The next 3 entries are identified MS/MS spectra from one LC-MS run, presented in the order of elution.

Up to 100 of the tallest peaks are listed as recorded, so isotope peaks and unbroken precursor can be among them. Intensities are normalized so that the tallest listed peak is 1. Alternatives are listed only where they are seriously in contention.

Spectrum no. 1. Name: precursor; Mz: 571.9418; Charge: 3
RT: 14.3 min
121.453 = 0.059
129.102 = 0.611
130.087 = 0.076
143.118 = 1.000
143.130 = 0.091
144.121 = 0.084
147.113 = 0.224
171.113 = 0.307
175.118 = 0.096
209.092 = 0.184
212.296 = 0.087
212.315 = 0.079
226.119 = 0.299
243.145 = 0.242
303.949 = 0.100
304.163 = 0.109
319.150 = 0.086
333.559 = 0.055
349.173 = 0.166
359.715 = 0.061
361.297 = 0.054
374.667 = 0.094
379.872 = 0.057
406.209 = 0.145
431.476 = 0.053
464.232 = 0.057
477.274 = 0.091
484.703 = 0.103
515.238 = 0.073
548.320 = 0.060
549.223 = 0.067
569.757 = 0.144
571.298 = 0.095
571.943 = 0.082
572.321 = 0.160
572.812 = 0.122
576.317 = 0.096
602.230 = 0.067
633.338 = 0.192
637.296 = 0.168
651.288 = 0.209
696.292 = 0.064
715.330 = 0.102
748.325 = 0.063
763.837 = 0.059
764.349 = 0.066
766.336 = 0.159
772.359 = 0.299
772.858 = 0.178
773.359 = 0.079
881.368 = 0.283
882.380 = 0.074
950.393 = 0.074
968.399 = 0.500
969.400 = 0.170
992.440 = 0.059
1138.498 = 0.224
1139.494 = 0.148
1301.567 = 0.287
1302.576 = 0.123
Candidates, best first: {"AVNKYGISDEC[+57.0215]KSDK": "99%"}
Formula: C71H116N20O27S | Precursor mass error: -0.2 ppm | Organism: Mus musculus
Peak labels:
  129.102 y1-H2O
  130.087 y1-NH3
  143.118 a2
  144.121 a2 13C
  147.113 y1
  171.113 b2
  243.145 NK internal
  319.150 y5^2
  349.173 y3
  374.667 y6-H2O^2
  406.209 NKY internal
  477.274 y4
  484.703 y8^2
  515.238 y13^3
  548.320 a5
  569.757 y10^2
  571.943 parent^3
  576.317 b5
  633.338 b6
  637.296 y5
  651.288 y11^2
  715.330 y12^2
  748.325 y6-H2O
  763.837 y13-NH3^2
  766.336 y6
  772.359 y13^2
  772.858 y13^2 13C
  773.359 y13^2 13C2
  881.368 y7
  950.393 y8-H2O
  968.399 y8
  969.400 y8 13C
  1138.498 y10
  1139.494 y10 13C
  1301.567 y11
  1302.576 y11 13C

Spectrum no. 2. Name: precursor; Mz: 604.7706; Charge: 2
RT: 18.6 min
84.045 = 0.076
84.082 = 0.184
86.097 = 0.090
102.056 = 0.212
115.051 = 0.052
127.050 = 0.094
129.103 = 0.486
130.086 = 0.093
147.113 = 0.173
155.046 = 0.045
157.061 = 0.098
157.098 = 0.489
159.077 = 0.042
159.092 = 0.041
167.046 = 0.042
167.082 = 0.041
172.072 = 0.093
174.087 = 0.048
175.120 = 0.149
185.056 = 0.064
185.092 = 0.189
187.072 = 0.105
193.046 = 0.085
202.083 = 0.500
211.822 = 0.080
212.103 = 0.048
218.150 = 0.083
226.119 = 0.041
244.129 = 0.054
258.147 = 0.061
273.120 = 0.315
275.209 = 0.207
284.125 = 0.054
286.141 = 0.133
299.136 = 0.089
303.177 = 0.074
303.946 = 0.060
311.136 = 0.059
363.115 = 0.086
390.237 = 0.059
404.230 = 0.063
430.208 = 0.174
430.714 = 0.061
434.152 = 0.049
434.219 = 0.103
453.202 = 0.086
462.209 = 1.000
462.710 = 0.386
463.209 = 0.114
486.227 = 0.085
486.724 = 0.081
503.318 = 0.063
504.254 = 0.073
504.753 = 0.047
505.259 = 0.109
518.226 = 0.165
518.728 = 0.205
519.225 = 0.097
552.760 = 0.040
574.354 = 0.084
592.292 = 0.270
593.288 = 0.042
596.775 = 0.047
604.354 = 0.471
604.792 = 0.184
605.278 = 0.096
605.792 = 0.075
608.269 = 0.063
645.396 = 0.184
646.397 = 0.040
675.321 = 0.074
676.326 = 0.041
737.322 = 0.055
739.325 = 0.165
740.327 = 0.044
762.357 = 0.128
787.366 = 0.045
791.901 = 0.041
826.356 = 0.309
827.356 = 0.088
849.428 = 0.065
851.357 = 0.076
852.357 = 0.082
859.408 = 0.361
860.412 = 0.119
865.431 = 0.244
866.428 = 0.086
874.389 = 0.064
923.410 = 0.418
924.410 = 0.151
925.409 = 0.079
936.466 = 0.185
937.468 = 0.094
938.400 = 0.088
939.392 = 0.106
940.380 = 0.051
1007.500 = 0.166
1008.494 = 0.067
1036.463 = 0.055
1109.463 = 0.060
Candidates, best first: {"VGEPSM[+15.9949]SAMQR": "90%"}
Formula: C47H81N15O18S2 | Precursor mass error: -4.9 ppm | Organism: Mus musculus
Peak labels:
  84.045 immonium E-H2O
  102.056 immonium E
  129.103 a2
  157.098 b2
  175.120 y1
  258.147 a3
  284.125 GEP internal
  286.141 b3
  303.177 y2
  430.208 y8-CH4SO^2
  430.714 y8-CH4SO^2 13C
  434.219 y3
  453.202 y8-H2O^2
  462.209 y8^2
  462.710 y8^2 13C
  463.209 y8^2 13C2
  505.259 y4
  592.292 y5
  739.325 y6
  740.327 y6 13C
  762.357 y7-CH4SO
  826.356 y7
  827.356 y7 13C
  859.408 y8-CH4SO
  860.412 y8-CH4SO 13C
  923.410 y8
  924.410 y8 13C
  925.409 y8 13C2

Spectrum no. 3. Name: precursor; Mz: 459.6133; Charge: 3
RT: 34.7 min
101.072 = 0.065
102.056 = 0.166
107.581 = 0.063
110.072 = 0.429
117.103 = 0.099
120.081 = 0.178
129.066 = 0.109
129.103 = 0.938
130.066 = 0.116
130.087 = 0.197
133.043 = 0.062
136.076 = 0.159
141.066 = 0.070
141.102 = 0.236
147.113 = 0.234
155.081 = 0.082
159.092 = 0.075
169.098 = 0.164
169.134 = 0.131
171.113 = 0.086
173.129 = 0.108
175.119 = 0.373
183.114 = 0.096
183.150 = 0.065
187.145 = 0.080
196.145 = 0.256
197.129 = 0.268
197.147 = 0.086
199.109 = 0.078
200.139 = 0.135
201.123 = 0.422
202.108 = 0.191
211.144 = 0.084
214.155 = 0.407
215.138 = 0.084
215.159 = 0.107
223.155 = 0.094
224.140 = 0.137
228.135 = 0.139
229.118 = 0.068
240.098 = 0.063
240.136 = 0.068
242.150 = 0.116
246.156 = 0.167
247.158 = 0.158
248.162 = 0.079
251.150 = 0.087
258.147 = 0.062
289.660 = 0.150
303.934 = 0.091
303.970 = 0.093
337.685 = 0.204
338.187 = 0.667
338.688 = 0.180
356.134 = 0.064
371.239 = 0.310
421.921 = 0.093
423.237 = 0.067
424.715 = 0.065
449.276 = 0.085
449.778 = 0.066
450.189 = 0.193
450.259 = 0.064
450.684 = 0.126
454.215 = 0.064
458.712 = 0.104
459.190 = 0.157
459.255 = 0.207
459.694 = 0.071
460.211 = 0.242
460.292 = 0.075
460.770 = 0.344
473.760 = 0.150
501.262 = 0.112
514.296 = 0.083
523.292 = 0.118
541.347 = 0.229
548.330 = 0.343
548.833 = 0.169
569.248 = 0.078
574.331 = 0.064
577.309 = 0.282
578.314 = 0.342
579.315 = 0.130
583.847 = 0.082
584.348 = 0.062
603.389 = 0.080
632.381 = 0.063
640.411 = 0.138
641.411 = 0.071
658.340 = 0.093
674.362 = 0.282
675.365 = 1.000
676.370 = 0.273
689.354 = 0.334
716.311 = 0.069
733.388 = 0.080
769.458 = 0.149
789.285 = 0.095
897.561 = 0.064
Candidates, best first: {"IPAPTKEVAVPVR": "90%"}
Formula: C63H109N17O17 | Precursor mass error: -0.5 ppm | Organism: Mus musculus
Peak labels:
  102.056 immonium E
  175.119 y1
  183.150 a2
  211.144 b2
  371.239 y3
  421.921 y12^3
  449.276 y8^2
  449.778 y8^2 13C
  541.347 y5
  548.330 y10^2
  548.833 y10^2 13C
  583.847 y11^2
  584.348 y11^2 13C
  632.381 y12^2
  640.411 y6
  641.411 y6 13C
  769.458 y7
  897.561 y8

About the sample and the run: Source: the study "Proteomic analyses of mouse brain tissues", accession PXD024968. Origin (species): Mus musculus. The proteins had been digested by trypsin. Instrument: Q Exactive HF (fragmentation by HCD).